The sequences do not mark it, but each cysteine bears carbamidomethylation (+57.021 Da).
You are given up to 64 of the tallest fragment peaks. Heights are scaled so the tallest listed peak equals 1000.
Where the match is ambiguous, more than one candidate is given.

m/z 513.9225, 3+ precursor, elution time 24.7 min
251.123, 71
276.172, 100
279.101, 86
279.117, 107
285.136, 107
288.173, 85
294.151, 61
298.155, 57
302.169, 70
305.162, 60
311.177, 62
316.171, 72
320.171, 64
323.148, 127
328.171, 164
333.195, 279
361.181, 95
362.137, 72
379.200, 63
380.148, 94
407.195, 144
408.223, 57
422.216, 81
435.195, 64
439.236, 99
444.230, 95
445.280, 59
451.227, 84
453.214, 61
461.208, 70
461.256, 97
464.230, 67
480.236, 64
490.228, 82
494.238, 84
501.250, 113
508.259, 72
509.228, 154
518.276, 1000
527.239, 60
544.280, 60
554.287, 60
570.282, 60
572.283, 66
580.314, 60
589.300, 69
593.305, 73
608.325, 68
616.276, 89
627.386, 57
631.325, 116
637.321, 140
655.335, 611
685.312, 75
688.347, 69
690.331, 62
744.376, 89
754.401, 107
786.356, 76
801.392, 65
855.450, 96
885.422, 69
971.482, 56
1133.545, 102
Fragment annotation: a2 = 251.123; int. FK = 276.172; int. YD = 279.101; b2 = 279.117; y2-NH3 = 316.171; int. HGQ = 323.148; y5++ = 328.171; y2 = 333.195; int. YDT-H2O = 362.137; int. YDT = 380.148; int. KYD = 407.195; int. VHGQ = 422.216; int. FKY = 439.236; y3-NH3 = 444.230; int. DTVH = 453.214; y3 = 461.256; y4-NH3 = 501.250; int. HGQW = 509.228; y4 = 518.276; b4 = 570.282; y10++ = 631.325; y5 = 655.335; b5 = 685.312; y6 = 754.401; b6 = 786.356; y7 = 855.450; b7 = 885.422; y9 = 1133.545
Possible identities:
1. MFKYDTVHGQWK (confidence 0.99)
Modified residues: none
Calculated mass: 1538.7340 Da
Error: +7.6 ppm
Share of listed intensity explained: 63%
Bond coverage: 9 of 11
Protein: Glyceraldehyde-3-phosphate dehydrogenase 2, cytosolic (GAPC, P08477)
Position in protein: 14-25
Species: Hordeum vulgare
Peptide ends: one end was not made by the enzyme
Order not shown by the fragments: M1-F2, W11-K12

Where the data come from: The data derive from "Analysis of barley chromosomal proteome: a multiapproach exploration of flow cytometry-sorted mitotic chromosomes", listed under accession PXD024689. The sample was prepared from Hordeum vulgare. Sample details: strain: Morex. Proteins were digested with trypsin. The spectra were recorded on maXis.